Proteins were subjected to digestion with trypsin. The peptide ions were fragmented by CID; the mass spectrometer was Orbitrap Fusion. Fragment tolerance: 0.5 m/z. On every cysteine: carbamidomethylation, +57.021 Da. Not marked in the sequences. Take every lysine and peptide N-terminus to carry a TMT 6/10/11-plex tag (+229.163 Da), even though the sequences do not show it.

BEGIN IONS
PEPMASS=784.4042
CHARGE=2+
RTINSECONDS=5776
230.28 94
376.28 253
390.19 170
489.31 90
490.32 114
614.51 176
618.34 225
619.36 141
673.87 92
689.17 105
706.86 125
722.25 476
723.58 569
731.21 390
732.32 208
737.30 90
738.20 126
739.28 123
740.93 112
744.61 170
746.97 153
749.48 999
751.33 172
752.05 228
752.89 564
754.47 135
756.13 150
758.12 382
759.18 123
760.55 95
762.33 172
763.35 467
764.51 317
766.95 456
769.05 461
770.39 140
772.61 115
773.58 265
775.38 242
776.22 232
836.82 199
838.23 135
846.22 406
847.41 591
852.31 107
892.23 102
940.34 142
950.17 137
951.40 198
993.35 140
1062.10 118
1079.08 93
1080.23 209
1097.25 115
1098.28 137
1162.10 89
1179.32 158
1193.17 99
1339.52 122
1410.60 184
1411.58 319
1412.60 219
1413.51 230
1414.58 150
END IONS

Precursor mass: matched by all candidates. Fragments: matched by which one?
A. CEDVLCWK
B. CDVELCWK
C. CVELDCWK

It is C, CVELDCWK.

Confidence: 0.99
Interpreted peaks: y3 at 722.25; b5 at 846.22; b4 at 731.21; y1 at 376.28; parent-H2O 2+ at 775.38; b3 at 618.34; b4 iso1 at 732.32; b1 at 390.19; y5 at 950.17; b2 at 489.31